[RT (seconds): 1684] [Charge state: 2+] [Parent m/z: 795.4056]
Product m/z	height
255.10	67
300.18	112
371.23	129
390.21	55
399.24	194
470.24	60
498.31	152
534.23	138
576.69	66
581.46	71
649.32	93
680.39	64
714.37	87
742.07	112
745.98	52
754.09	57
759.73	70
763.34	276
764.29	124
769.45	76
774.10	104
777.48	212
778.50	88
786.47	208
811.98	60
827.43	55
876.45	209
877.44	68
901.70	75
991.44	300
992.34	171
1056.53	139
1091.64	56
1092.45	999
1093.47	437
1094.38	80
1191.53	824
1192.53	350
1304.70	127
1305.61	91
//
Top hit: VN(deam)AIVTDLNDGSGSVK [fairly high]
Matched intensity: 81% | Source protein: 4-hydroxy-3-methylbut-2-enyl diphosphate reductase (ispH, A0AAC9W4U9) | Residues: 374-389 | Organism: Eubacterium limosum | Neutral mass: 1588.797 Da | Residues the ladder does not order: N2-A3, G11-S12, G13-K16
Fragment ions:
390.21  y4
534.23  y6
649.32  y7
763.34  y8
876.45  y9
991.44  y10
1092.45  y11
1191.53  y12
1304.70  y13
745.98  y15++
399.24  b4
498.31  b5
714.37  b7
827.43  b8
1056.53  b10
581.46  b6-H2O
371.23  a4
470.24  a5
786.47  parent-H2O++
764.29  y8 13C
877.44  y9 13C
992.34  y10 13C
1093.47  y11 13C
1192.53  y12 13C
1305.61  y13 13C

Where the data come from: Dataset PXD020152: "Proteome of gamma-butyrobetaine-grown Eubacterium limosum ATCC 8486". The sample material stems from Eubacterium limosum. Sample details: strain: ATCC 8486; genome: CP019962.1; material: cells; treatment: gamma-butyrobetaine as growth substrate; dose: 50 mM; medium: defined anaerobic low salt medium. Protease for the digest: trypsin. Spectra from Orbitrap Fusion. MS2 resolution: low (0.5 m/z tolerance).